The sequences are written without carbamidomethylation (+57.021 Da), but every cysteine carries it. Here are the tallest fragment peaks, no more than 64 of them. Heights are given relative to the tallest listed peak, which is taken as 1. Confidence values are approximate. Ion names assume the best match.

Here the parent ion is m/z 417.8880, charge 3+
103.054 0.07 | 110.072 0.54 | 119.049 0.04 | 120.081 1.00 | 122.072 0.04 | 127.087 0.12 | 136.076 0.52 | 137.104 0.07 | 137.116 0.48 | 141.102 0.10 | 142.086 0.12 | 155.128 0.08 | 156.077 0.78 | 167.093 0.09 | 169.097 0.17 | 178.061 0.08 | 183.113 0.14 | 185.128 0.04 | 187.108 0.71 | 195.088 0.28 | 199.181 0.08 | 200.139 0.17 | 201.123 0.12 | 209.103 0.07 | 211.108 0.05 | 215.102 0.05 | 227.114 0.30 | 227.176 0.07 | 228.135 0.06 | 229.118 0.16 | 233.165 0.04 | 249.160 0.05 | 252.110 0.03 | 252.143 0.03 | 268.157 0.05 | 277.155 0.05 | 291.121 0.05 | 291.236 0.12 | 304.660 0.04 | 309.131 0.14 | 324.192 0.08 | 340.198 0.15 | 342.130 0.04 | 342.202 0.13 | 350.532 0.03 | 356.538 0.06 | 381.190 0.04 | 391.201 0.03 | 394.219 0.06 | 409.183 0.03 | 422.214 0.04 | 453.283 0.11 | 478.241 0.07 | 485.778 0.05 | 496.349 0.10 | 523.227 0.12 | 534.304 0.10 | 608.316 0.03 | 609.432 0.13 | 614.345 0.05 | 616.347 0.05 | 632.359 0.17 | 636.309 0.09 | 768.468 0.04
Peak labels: 156.077 [y1], 227.114 [y2], 340.198 [y3], 453.283 [y4], 616.347 [y5], 215.102 [b2], 409.183 [b4], 523.227 [b5], 636.309 [b6], 209.103 [y2-H2O], 187.108 [a2], 381.190 [a4], 608.316 [a6], 309.131 [internal-GHN], 422.214 [internal-GHNI], 110.072 [imm. H], 136.076 [imm. Y]
Assignment: DVGHNIYILAH
Certainty: 0.99
Other possibilities: none
PTMs: none; Formula: C57H86N16O16; Intensity explained: 42%; Cleavages seen: 8 of 10; Taxon: Homo sapiens; Precursor neutral mass: 1250.642 Da

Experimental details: Taxon: Homo sapiens. Conditions of this sample: material: formalin-fixed paraffin-embedded tumor tissue; clinical group: diffuse large B-cell lymphoma; mixed: patient tumor and super-SILAC cell line standard; extract: tryptic peptides, strong anion exchange fractionation. Fragmentation method: HCD.